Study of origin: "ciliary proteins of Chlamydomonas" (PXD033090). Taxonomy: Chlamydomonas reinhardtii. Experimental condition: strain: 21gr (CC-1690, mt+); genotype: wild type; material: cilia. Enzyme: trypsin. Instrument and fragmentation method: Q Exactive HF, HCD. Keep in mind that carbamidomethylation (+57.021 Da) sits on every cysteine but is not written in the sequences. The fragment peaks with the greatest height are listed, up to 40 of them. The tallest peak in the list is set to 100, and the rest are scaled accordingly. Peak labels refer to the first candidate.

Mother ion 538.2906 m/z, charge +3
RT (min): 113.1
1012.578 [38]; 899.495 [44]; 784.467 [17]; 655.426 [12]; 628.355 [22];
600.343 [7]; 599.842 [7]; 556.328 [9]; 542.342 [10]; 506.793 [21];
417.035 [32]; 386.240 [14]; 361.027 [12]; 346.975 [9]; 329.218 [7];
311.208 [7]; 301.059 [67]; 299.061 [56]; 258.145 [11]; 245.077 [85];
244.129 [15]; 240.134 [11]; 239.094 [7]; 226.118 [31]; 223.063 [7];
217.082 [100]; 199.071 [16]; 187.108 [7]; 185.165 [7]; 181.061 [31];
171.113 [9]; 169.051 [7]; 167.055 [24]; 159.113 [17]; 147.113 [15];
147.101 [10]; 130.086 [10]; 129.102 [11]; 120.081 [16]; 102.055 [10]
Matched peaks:
147.11	y1 +K
386.24	y4 +PAA
542.34	y5 +R
655.43	y6 +L
784.47	y7 +E
899.50	y8 +D
1012.58	y9 +L
506.79	y9(2+)
556.33	y10(2+) +V
599.84	y11(2+) +S
628.36	y12(2+) +G
245.08	b2 +DE
129.10	y1-H2O
130.09	y1-NH3
217.08	a2
159.11	int SV-CO
171.11	int LG
187.11	int SV
226.12	int GSV-H2O
240.13	int PAA
244.13	int GSV
258.15	int LGS
102.06	imm E
600.34	y11(2+) iso1
Proposed sequence: DELGSVLDELRPAAK (confidence 99%)
Modifications: none | Mass error: +2.0 ppm | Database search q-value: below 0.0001 | Species: Chlamydomonas reinhardtii | Measured neutral mass: 1611.850 Da | Order not fixed by the main ion series: D1-E2, P12-A14